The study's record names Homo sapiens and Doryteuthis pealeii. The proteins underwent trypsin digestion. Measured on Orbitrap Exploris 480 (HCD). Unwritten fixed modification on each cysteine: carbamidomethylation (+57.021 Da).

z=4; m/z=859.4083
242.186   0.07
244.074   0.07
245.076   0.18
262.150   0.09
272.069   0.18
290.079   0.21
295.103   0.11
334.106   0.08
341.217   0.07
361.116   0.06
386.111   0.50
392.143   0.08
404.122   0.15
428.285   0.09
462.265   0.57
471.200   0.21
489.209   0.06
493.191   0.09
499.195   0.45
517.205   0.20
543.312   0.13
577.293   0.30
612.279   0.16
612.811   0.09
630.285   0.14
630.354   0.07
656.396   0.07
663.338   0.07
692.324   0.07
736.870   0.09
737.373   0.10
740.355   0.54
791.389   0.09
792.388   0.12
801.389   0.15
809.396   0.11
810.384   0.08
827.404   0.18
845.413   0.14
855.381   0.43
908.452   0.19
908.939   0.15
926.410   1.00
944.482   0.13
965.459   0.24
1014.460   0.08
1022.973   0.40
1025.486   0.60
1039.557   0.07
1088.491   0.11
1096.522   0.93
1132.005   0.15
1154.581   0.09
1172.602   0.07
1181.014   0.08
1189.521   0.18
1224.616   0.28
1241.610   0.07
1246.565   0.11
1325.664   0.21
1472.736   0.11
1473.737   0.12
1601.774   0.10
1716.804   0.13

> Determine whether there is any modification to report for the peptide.
None to report.

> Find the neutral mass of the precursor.
3433.604 Da, which is the difference m/z − 1.00728 multiplied by 4.

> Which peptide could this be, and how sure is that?
ECNLLKSVLDSMDNVDEFTKAVADYDSISR - confident

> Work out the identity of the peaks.
262.150 = y2 | 462.265 = y4 | 577.293 = y5 | 740.355 = y6 | 855.381 = y7 | 926.410 = y8 | 1025.486 = y9 | 1096.522 = y10 | 1224.616 = y11 | 612.811 = y11++ | 1325.664 = y12 | 663.338 = y12++ | 1472.736 = y13 | 736.870 = y13++ | 1601.774 = y14 | 801.389 = y14++ | 1716.804 = y15 | 965.459 = y17++ | 1022.973 = y18++ | 1088.491 = y19++ | 1132.005 = y20++ | 1189.521 = y21++ | 290.079 = b2 | 404.122 = b3 | 517.205 = b4 | 630.285 = b5 | 845.413 = b7 | 944.482 = b8 | 1172.602 = b10 | 792.388 = y14-H2O++ | 1014.460 = y18-NH3++ | 1181.014 = y21-NH3++ | 272.069 = b2-H2O | 386.111 = b3-H2O | 499.195 = b4-H2O | 612.279 = b5-H2O | 827.404 = b7-H2O | 1039.557 = b9-H2O | 1154.581 = b10-H2O | 1241.610 = b11-H2O | 489.209 = a4 | 242.186 = internal-LK | 245.076 = internal-DE | 334.106 = internal-DSM | 341.217 = internal-NLL | 361.116 = internal-MDN | 392.143 = internal-DEF | 428.285 = internal-LKSV | 493.191 = internal-DEFT | 737.373 = y13++ isotope | 1473.737 = y13 isotope